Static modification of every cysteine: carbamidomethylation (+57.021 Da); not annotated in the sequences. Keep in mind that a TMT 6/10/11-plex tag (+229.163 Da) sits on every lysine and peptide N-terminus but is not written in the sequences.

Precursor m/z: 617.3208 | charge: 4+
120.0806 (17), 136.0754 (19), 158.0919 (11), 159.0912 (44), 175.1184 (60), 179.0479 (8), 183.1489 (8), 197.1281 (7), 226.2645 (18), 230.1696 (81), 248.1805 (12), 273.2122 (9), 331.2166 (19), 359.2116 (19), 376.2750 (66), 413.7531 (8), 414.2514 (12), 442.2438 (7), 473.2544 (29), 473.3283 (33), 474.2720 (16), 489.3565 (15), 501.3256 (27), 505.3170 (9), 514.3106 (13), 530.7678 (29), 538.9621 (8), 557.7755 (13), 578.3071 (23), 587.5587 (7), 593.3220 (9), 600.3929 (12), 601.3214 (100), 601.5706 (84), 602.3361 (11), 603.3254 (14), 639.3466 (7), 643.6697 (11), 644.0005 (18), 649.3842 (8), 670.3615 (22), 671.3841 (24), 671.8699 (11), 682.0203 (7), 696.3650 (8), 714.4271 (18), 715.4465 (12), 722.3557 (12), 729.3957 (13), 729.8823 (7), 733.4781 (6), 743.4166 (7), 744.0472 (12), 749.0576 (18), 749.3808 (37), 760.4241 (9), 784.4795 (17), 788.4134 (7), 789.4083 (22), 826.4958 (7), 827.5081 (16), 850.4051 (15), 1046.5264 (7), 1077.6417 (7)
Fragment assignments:
ion	m/z
y1-NH3	158.09
imm. W	159.09
y1	175.12
whole tag	230.17
a1	331.22
b1	359.21
y6^2+	473.25
y7^2+	530.77
y10^3+	578.31
b3-H2O	601.32
y4	603.33
b6^2+	639.35
b4-CH4SO	670.36
DKWE internal	788.41
y5	789.41
Peptide matches: {"EM(+15.99)IDKWEDRWEWLR": "almost certain, 99%"}
Modifications: oxidation on M2
Chemical formula: C107[13C]8H170N26[15N]2O30S
Share of listed intensity explained: 39%
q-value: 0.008
Protein: Spectrin beta chain, non-erythrocytic 1 (SPTBN1, Q01082)
Position in protein: 2001-2014
Organism: Homo sapiens
Measured neutral mass: 2465.254 Da

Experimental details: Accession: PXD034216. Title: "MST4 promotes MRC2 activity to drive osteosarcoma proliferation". Sample species: Homo sapiens. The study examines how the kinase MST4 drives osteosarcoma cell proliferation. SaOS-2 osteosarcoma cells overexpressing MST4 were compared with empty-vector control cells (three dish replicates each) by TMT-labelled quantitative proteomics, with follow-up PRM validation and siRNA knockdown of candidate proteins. Recorded for this sample: strain: SaOS-2; material: osteosarcoma cells; tmt mix: MST4 overexpression and empty vector control, three replicates each. The sample was digested using trypsin. Data were collected with HCD fragmentation on Orbitrap Fusion.